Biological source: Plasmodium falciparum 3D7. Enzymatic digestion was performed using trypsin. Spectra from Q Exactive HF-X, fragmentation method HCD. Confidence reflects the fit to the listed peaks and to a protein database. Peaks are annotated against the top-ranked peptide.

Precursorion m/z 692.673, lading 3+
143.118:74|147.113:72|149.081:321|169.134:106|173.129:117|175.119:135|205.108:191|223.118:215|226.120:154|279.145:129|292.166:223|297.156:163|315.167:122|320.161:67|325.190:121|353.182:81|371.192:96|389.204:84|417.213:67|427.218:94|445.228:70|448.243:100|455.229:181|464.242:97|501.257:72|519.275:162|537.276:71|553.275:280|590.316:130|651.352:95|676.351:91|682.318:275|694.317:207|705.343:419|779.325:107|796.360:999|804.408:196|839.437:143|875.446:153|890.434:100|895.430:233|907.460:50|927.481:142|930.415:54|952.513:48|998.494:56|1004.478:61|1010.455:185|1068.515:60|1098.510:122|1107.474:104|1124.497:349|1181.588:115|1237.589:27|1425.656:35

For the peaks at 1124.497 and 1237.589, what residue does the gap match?
The gap comes to 113.092. The residue that fits is leucine or isoleucine (L/I), residue mass 113.084.

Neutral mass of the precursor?
The value is 2074.997 Da, the product of (m/z − 1.00728) and 3.

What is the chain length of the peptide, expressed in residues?
17 amino acid residues.

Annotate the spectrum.
y1: 175.119
y4: 553.275
y5: 682.318
y6: 796.360
y7: 895.430
y8: 1010.455
y9: 1124.497
y10: 1237.589
y12: 1425.656
b2: 292.166
b3: 455.229
b5: 651.352
b7: 839.437
b8: 952.513
b10: 1181.588
y9-NH3: 1107.474
int. SIN-H2O: 297.156
int. SIN: 315.167

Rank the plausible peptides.
YKYPVTSINDVNENTYR
How sure: 99%
Other possibilities: n/a

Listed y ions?
y1, y4, y5, y6, y7, y8, y9, y10 and y12.

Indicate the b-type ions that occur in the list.
b2, b3, b5, b7, b8 and b10.